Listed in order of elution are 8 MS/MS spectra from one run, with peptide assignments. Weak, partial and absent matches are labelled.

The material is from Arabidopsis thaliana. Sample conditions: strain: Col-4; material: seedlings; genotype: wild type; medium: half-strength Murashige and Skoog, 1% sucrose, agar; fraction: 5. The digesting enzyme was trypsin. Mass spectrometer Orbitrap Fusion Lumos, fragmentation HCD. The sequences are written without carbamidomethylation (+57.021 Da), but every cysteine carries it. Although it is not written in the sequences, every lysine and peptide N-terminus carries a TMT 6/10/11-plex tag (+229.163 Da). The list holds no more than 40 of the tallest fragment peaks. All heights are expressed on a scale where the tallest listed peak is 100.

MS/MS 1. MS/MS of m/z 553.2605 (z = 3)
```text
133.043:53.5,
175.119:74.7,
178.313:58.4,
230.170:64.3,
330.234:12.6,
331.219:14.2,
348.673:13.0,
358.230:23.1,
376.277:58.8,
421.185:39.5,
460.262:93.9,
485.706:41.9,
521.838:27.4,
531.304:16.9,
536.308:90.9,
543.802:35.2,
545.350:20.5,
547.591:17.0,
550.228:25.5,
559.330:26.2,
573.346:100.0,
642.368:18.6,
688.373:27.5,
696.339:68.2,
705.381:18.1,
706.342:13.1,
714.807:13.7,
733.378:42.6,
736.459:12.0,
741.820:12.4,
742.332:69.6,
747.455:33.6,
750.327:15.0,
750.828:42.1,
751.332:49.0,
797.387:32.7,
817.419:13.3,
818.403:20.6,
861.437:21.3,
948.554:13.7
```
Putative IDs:
- TVEEENQGVMDR with a sodium ion in place of a proton (+21.982 Da) (unlocalised) (0.35)
Peaks accounted for:
175.119 y1
230.170 whole tag
331.219 b1
421.185 y3
485.706 y8^2+
547.591 p-NH3^3+
550.228 y9^2+
559.330 b3
688.373 b4

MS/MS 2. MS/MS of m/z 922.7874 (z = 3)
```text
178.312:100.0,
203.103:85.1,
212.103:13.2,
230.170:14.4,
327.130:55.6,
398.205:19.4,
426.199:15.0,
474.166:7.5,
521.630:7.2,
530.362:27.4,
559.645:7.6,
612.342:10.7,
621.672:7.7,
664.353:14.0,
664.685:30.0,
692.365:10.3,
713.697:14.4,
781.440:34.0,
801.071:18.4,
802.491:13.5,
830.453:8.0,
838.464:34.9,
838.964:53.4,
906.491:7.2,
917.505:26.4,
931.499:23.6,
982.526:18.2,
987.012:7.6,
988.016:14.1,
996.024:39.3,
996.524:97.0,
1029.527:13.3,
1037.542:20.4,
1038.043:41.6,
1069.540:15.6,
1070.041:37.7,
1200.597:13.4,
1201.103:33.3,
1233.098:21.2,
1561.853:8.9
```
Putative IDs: unknown

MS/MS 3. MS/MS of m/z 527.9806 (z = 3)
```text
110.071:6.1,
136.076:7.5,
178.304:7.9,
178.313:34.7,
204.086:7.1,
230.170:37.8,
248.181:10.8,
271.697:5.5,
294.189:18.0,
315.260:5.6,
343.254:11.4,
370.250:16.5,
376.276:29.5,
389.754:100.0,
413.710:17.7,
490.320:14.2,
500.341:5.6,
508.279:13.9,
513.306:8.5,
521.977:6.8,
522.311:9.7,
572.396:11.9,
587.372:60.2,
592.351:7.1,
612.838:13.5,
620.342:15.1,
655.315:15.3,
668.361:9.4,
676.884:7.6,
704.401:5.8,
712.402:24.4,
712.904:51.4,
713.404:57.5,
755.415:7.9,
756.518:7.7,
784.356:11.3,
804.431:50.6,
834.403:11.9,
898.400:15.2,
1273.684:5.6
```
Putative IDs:
- ITASSDLAPVK with a sodium ion in place of a proton (+21.982 Da); the site is not settled (0.35)
Peaks accounted for:
230.170 whole tag
315.260 a1
343.254 b1
370.250 y5-NH3^2+
376.276 y1
521.977 p-H2O^3+
522.311 p-H2O^3+ M+1
572.396 y3
620.342 y10^2+
756.518 y5

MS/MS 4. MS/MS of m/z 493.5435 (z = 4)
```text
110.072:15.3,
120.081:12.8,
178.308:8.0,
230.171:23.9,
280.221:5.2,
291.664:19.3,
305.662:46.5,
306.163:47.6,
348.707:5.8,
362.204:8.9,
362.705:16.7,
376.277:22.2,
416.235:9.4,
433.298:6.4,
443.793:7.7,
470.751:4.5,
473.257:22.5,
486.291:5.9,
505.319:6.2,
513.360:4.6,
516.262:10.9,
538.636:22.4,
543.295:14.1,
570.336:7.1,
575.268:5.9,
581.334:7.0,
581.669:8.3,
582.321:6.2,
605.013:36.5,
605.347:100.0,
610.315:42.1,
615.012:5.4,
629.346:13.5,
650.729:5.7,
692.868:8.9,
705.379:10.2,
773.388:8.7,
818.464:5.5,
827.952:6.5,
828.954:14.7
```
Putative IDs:
- VSRAAGGPTRVENAK (0.30)
- KAVENSPFLEK + a sodium ion in place of a proton (+21.982 Da) (site open) (0.10)
Different peptides fit this precursor.
Peaks accounted for under the best match:
230.171 whole tag
376.277 y1

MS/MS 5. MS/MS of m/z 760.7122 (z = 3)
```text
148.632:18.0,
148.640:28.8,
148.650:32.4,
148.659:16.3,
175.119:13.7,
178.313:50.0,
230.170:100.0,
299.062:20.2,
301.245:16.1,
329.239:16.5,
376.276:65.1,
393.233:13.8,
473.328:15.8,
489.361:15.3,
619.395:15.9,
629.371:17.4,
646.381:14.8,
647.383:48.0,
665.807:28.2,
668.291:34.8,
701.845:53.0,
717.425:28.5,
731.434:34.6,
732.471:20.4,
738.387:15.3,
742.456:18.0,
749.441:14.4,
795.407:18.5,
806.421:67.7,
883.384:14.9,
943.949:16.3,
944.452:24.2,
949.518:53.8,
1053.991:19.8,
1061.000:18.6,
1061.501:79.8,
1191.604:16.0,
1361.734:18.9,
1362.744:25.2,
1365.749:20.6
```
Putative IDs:
- YCDGASFSGRPEAEFK with an M+1 precursor (0.65)
Peaks accounted for:
230.170 whole tag
376.276 y1
393.233 b1
665.807 b10^2+
668.291 b3
806.421 y13^2+
883.384 b6
943.949 y15^2+
944.452 y15^2+ M+1
949.518 y6

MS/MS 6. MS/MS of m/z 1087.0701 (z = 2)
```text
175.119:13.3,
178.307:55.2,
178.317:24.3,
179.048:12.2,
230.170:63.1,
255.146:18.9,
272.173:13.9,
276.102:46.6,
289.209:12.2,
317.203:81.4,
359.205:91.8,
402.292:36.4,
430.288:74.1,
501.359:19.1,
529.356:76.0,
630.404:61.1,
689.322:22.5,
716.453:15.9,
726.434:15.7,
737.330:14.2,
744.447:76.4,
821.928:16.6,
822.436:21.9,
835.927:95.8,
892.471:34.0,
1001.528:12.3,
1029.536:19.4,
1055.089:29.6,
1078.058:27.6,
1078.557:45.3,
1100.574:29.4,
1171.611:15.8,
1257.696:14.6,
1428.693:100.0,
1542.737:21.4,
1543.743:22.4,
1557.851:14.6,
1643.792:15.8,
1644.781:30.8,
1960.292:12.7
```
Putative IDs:
- SIVTNPCAALNIGSADSPR with an M+1 precursor (0.99)
Mods: only the fixed ones
Monoisotopic mass: 2171.1208 Da
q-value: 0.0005
Peaks accounted for:
175.119 y1
230.170 whole tag
255.146 y2-NH3
272.173 y2
289.209 a1
317.203 b1
359.205 y3
402.292 a2
430.288 b2
501.359 a3
529.356 b3
630.404 b4
689.322 y7
716.453 a5
726.434 b5-H2O
744.447 b5
1001.528 b7
1029.536 y10
1078.058 p-NH3^2+
1078.557 p-NH3^2+ M+1
1100.574 y11
1171.611 y12
1428.693 y14
1542.737 y15
1543.743 y15 M+1
1643.792 y16

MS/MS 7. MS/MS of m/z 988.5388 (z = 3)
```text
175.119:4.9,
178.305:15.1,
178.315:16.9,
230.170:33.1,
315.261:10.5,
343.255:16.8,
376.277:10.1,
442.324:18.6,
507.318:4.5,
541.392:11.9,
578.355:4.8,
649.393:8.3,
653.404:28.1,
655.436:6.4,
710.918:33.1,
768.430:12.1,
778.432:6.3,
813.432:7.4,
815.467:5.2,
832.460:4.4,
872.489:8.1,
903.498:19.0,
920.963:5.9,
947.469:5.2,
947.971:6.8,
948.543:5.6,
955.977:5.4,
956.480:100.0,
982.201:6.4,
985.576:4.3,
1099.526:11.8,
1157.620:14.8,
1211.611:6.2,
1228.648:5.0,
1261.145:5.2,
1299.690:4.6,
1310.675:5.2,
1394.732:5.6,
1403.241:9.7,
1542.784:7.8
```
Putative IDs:
- IVVNCGIGDAAQN(deam)DKGLEAAMK with an M+1 precursor (0.90)
Mods: deamidation on N13
Monoisotopic mass: 2961.5872 Da
Peaks accounted for:
230.170 whole tag
315.261 a1
343.255 b1
376.277 y1
442.324 b2
507.318 y2
541.392 b3
578.355 y3
649.393 y4
653.404 y8^2+
655.436 b4
710.918 y9^2+
768.430 y10^2+
778.432 y5
815.467 b5
832.460 y11^2+
872.489 b6
903.498 y13^2+
948.543 y7
982.201 p-H2O^3+
985.576 b7
1157.620 b9
1211.611 y19^2+
1228.648 b10
1261.145 y20^2+
1299.690 b11
1310.675 y21^2+
1542.784 b13

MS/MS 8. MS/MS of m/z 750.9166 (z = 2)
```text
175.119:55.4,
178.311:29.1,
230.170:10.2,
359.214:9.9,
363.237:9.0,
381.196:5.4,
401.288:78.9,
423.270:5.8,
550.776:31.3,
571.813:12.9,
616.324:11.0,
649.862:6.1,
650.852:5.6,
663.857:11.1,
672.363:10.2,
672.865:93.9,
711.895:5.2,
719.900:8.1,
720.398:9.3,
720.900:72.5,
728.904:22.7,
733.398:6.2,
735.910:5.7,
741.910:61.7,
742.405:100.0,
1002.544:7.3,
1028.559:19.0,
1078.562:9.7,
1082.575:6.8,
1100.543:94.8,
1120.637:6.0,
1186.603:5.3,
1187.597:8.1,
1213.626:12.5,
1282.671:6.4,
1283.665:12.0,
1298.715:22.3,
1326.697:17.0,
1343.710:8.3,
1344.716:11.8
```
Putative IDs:
- ESTLGFVDLLR, carrying a sodium ion in place of a proton (+21.982 Da) at an undetermined site (0.35)
Peaks accounted for:
175.119 y1
230.170 whole tag
381.196 b1
401.288 y3
741.910 p-H2O^2+
742.405 p-NH3^2+
1100.543 b8
1120.637 y10
1213.626 b9